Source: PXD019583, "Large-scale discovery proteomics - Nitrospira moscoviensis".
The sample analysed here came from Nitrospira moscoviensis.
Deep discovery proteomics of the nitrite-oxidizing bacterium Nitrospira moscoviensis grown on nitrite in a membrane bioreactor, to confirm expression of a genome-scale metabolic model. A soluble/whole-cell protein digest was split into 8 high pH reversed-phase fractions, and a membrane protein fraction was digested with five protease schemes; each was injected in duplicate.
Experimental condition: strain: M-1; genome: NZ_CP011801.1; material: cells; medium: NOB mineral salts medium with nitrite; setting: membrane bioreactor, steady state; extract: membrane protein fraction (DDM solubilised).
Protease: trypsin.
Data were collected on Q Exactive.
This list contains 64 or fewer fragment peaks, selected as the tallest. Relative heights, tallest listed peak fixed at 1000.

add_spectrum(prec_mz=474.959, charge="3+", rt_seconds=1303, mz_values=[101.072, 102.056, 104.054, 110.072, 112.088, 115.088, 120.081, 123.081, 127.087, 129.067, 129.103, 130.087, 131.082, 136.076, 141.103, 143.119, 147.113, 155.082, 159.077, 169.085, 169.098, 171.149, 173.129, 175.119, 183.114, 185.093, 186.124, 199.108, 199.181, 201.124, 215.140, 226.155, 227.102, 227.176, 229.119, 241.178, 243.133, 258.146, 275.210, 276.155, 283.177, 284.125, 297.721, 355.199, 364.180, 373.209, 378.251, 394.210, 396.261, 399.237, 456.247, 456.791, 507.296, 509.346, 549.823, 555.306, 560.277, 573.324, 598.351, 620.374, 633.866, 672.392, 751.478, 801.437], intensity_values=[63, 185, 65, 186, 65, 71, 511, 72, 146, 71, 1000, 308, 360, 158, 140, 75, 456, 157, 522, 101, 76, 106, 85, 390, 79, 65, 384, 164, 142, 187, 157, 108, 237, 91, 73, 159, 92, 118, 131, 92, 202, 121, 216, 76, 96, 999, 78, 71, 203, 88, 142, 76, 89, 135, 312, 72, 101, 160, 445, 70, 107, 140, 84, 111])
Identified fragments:
102.056  imm(E)
127.087  a(2)
129.103  y(1)-H2O
130.087  y(1)-NH3
147.113  y(1)
155.082  b(2)
229.119  y(4)-NH3++
258.146  y(2)-H2O
276.155  y(2)
283.177  b(3)
355.199  y(3)-H2O
373.209  y(3)
378.251  b(4)-H2O
396.261  b(4)
456.247  y(4)-H2O
509.346  b(5)
573.324  y(5)
672.392  y(6)
751.478  b(7)
801.437  y(7)
Likeliest peptide: PGKILLEVVTPEK
Match confidence: firm, 99%
Not ruled out: none
Molecular formula: C66H115N15O19
Calculated mass: 1421.8494 Da
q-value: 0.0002
Residues the ladder does not order: P1-G2, V9-T10